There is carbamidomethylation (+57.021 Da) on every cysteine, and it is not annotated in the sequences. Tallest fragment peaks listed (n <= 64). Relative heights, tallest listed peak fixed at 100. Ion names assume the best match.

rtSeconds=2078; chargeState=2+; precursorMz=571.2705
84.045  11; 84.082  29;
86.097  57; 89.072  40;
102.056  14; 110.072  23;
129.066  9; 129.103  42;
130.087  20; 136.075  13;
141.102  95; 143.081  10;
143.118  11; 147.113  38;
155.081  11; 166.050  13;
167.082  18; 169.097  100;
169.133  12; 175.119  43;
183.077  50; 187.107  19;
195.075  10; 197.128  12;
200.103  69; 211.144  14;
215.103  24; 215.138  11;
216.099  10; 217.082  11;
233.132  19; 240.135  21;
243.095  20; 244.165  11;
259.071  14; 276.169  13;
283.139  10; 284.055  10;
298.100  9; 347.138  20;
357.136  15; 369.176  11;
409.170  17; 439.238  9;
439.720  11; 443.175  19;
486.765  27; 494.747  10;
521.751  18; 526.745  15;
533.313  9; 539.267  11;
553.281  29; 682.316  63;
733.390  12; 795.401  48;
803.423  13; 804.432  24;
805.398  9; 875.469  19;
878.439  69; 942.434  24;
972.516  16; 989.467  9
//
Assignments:
mz,ion
84.045,imm. E-H2O
86.097,imm. L/I
102.056,imm. E
136.075,imm. Y
175.119,y1
183.077,b2-NH3
200.103,b2
276.169,y2
283.139,b3-CH4SO
347.138,b3
526.745,y8-H2O^2+
539.267,p-CH4SO^2+
682.316,y5
795.401,y6
878.439,y7-CH4SO
942.434,y7
Best match: AQM(ox)IENYTR
Probability: 0.99
Share of listed intensity explained: 35% | Backbone bonds with an ion: 5 of 8 | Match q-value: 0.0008 | From protein: Ribosome-binding protein 1 (tcc-1, Q9GRZ9) | Location: 400-408 | Organism: Caenorhabditis elegans | Neutral mass: 1140.526 Da

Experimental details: The study's record names Caenorhabditis elegans and Homo sapiens. Protein digestion was performed with trypsin. Acquired on Q Exactive HF with HCD.